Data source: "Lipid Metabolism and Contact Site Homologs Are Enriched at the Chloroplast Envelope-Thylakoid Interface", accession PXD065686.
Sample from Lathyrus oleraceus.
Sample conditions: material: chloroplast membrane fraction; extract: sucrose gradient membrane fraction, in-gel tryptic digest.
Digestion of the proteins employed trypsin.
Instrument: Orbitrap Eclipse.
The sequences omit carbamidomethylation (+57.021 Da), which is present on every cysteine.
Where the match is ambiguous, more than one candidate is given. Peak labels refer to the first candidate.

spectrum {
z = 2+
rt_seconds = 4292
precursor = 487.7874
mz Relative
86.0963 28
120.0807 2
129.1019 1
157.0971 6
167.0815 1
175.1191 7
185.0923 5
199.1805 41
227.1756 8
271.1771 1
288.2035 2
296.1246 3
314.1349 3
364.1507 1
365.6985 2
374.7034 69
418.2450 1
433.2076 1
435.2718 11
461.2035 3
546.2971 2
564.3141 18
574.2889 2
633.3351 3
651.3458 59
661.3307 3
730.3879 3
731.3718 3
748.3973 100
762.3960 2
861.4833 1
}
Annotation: 175.1191 -> y1 +R | 288.2035 -> y2 +L | 435.2718 -> y3 +F | 564.3141 -> y4 +E | 651.3458 -> y5 +S | 748.3973 -> y6 +P | 374.7034 -> y6²⁺ | 861.4833 -> y7 +L | 227.1756 -> b2 +LL | 271.1771 -> y2-NH3 | 418.2450 -> y3-NH3 | 633.3351 -> y5-H2O | 730.3879 -> y6-H2O | 731.3718 -> y6-NH3 | 365.6985 -> y6-H2O²⁺ | 199.1805 -> a2 | 157.0971 -> internal-PS-CO | 167.0815 -> internal-PS-H2O | 185.0923 -> internal-PS | 296.1246 -> internal-PSE-H2O | 314.1349 -> internal-PSE | 364.1507 -> internal-SEF | 461.2035 -> internal-PSEF | 574.2889 -> internal-PSEFL | 86.0963 -> immonium L/I | 120.0807 -> immonium F
Best match: LLPSEFLR
Confidence in the match: very high, 99%
Mods: none
Intensity explained: 98%
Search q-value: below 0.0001
From protein: Saccharopine dehydrogenase NADP binding domain-containing protein (KIW84_074118, A0A9D4VRV3)
Location: 324-331
Measured neutral mass: 973.560 Da
Residues whose order the peaks leave open: none